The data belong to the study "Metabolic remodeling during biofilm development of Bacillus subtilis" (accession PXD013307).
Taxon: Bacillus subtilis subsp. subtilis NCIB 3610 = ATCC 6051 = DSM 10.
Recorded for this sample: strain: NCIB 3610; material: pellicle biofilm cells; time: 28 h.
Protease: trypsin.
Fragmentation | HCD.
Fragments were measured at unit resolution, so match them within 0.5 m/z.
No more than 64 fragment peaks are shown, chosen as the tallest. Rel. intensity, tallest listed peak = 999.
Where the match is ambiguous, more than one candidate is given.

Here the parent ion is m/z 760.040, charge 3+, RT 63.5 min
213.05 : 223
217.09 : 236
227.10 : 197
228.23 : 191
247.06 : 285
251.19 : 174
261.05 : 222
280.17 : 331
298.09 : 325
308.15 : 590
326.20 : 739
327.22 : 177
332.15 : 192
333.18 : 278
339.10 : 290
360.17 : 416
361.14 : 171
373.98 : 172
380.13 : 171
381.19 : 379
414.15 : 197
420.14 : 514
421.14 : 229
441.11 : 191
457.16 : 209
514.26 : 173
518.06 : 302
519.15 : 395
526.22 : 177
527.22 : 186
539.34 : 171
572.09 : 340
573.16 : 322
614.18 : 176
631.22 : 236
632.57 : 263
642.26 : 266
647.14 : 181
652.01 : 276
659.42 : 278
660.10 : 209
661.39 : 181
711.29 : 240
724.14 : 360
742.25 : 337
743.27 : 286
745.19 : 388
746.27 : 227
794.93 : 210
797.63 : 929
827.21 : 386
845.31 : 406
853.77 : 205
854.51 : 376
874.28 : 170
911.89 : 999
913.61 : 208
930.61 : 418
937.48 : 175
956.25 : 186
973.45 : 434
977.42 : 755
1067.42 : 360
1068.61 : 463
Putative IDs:
  (-17.03)-QTIMDIFEHLHANPEVSWK (confidence 0.99)
Modified residues: cyclisation to pyroglutamate on the N-terminus
Formula: C104H152N26O30S
Monoisotopic mass: 2277.0888 Da
Matched intensity: 41%
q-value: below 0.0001
Source protein: Amidohydrolase AmhX (amhX, P54983)
Position in protein: 10-28
Organism: Bacillus subtilis
Observed mass: 2277.098 Da
Order not shown by the fragments: Q1-T2, H9-L10, H11-N13, P14-E15, W18-K19
Assigned peaks: 213.05 -> b2 | 298.09 -> a3 | 326.20 -> b3 | 333.18 -> y2 | 420.14 -> y3 | 457.16 -> b4 | 519.15 -> y4 | 572.09 -> b5 | 631.22 -> y5-NH3 | 659.42 -> y11(2+) | 724.14 -> y12(2+) | 745.19 -> y6 | 746.27 -> y6 13C | 797.63 -> y13(2+) | 853.77 -> y14(2+) | 911.89 -> y15(2+) | 973.45 -> b17(2+) | 977.42 -> y16(2+) | 1067.42 -> y9